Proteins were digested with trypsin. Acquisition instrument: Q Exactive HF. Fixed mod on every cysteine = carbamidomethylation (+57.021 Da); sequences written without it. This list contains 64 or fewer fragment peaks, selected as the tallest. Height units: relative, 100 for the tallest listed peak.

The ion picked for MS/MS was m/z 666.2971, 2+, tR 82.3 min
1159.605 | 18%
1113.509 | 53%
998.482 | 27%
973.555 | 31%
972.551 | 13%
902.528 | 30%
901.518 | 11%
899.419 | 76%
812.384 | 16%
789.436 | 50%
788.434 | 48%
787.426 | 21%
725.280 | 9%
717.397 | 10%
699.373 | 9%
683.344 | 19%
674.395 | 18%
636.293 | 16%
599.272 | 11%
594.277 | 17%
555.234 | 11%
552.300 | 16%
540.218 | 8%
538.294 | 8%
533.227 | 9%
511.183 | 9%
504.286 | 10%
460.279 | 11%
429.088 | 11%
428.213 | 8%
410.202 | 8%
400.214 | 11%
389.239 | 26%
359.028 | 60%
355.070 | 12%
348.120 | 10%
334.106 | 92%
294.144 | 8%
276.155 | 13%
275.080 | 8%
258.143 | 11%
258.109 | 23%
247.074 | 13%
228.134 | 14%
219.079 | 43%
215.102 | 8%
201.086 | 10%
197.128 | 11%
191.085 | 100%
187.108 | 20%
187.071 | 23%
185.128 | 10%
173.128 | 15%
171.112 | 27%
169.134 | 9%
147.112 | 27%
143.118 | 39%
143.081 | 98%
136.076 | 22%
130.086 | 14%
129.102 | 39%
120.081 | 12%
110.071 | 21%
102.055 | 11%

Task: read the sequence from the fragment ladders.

Precursor: m/z 666.2971; charge: 2+; neutral mass: 1330.580 Da.

From the C-terminus, the y series, with water plus one proton (19.018) as its origin:
y1 147.112: +128.094 = K
y2 276.155: +129.043 = E
y3 389.239: +113.084 = L/I
y4 552.300: +163.061 = Y
y5 683.344: +131.044 = M
y6 812.384: +129.040 = E
y7 899.419: +87.035 = S
y8 998.482: +99.063 = V
y9 1113.509: +115.027 = D
Remainder from the last y ion to MH+: 218.08 = a gap that could be A + M(+15.99), or M + S

b series from the N-terminal end, starting value H+ (1.007):
b2 219.079: +218.072 = a gap that could be A + M(+15.99), or M + S
b3 334.106: +115.027 = D

These steps get as far as {218.072}DVSEMYLEK, leaving the gaps open. Read L as L or I.

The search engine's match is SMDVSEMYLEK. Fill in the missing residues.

218.072 = SM (calculated 218.073)
The whole peptide comes to 1330.578 Da, against 1330.580 measured.

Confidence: almost certain
Annotation: imm(E) = 102.055, y1-H2O = 129.102, y1-NH3 = 130.086, imm(Y) = 136.076, y1 = 147.112, a2 = 191.085, b2 = 219.079, y2-H2O = 258.143, y2 = 276.155, b3 = 334.106, int SEM = 348.120, y3 = 389.239, int SEMY = 511.183, y4 = 552.300, y5 = 683.344, y6 = 812.384, y7 = 899.419, y8 = 998.482, y9 = 1113.509